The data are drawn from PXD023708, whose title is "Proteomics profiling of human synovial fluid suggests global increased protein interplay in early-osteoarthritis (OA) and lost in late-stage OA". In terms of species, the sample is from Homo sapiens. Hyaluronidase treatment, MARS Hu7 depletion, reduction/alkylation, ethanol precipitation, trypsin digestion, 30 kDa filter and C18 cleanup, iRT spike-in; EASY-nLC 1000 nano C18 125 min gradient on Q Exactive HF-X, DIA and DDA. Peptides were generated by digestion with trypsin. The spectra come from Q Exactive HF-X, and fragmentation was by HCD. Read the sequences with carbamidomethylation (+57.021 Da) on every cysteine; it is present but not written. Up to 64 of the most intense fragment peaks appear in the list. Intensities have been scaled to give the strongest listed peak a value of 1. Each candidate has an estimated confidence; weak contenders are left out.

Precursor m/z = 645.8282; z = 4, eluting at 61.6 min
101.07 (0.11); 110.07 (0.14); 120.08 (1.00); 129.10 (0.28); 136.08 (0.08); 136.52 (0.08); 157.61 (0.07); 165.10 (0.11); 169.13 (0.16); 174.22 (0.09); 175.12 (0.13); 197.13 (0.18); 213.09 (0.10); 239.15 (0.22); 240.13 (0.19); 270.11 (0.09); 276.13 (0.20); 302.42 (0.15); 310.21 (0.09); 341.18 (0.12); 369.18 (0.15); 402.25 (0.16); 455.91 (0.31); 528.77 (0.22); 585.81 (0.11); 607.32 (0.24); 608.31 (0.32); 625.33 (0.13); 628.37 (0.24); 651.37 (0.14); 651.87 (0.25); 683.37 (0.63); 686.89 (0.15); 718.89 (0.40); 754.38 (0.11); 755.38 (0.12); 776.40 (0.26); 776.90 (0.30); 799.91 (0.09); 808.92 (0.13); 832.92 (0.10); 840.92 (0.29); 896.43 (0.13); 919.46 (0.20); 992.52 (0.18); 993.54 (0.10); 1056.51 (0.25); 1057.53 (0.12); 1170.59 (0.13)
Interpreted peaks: 101.07 is a1, 110.07 is H immonium, 120.08 is b2-H2O^2, 169.13 is int PV-CO, 175.12 is y1, 197.13 is int PV, 213.09 is int PD, 239.15 is b2-H2O, 240.13 is b2-NH3, 270.11 is int PDG, 276.13 is int FQ, 310.21 is int PVI, 341.18 is int KPD, 369.18 is int PDGV, 402.25 is y4, 455.91 is y12^3, 528.77 is y9^2, 607.32 is b6-H2O, 608.31 is b6-NH3, 625.33 is b6, 683.37 is y12^2, 686.89 is y13-CH4SO^2, 718.89 is y13^2, 754.38 is b7-H2O, 755.38 is b7-NH3, 776.40 is y14^2, 776.90 is y14^2 M+1, 808.92 is y15-CH4SO^2, 840.92 is y15^2, 896.43 is y16-NH3^2, 919.46 is y8, 1056.51 is y9
Sequence: QKPDGVFQEDAPVIHQEM[+15.9949]IGGLR
Confidence in the match: probable, 90%
Could also be: -
PTMs: oxidation on M18
Formula: C112H178N32O36S
Precursor mass error: +1.3 ppm
Share of listed intensity explained: 76%
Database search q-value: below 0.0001
Organism: Homo sapiens